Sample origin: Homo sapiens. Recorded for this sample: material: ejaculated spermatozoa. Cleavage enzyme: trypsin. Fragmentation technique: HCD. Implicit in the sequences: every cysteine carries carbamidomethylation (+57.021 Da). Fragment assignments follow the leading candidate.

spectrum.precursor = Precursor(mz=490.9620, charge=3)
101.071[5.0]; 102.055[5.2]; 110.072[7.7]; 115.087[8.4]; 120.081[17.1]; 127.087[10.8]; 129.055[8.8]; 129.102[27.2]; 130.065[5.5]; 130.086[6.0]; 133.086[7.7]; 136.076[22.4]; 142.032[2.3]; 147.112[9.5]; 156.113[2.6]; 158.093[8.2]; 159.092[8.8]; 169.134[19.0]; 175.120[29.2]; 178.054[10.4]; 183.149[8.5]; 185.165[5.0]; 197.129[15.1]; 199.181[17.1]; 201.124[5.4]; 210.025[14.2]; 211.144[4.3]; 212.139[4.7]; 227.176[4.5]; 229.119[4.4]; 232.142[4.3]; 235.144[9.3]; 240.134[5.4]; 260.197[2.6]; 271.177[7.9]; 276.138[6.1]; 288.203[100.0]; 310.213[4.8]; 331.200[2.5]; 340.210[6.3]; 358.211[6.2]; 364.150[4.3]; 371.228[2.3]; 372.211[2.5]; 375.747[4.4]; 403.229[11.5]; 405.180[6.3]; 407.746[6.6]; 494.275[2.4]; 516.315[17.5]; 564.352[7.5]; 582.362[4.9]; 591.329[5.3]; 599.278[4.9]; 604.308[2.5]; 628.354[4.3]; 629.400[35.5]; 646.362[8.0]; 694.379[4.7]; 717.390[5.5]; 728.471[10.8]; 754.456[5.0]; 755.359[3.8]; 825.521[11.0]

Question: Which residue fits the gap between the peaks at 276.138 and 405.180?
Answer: The spacing of 129.042 matches glutamate (E), whose residue mass is 129.043.

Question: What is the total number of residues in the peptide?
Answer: Residue count: 12.

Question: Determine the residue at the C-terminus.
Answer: That is arginine (R).

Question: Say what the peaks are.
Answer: 175.120 (y1 +R); 288.203 (y2 +L); 403.229 (y3 +D); 516.315 (y4 +I); 629.400 (y5 +I); 728.471 (y6 +V); 825.521 (y7 +P); 276.138 (b2 +M(ox)K); 405.180 (b3 +E); 646.362 (b5 +KL); 372.211 (b6²⁺ +P); 158.093 (y1-NH3); 271.177 (y2-NH3); 212.139 (b2-CH4SO); 582.362 (b5-CH4SO); 628.354 (b5-H2O); 169.134 (internal PV-CO); 183.149 (internal LP-CO); 197.129 (internal PV); 199.181 (internal II-CO); 201.124 (internal ID-CO); 211.144 (internal LP); 227.176 (internal II); 229.119 (internal ID); 310.213 (internal LPV); 371.228 (internal EKL); 102.055 (E immonium)

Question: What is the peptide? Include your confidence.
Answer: M(ox)KEKLPVIIDLR
Estimated probability: 99%

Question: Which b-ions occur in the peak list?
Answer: b2, b3, b5 and b6.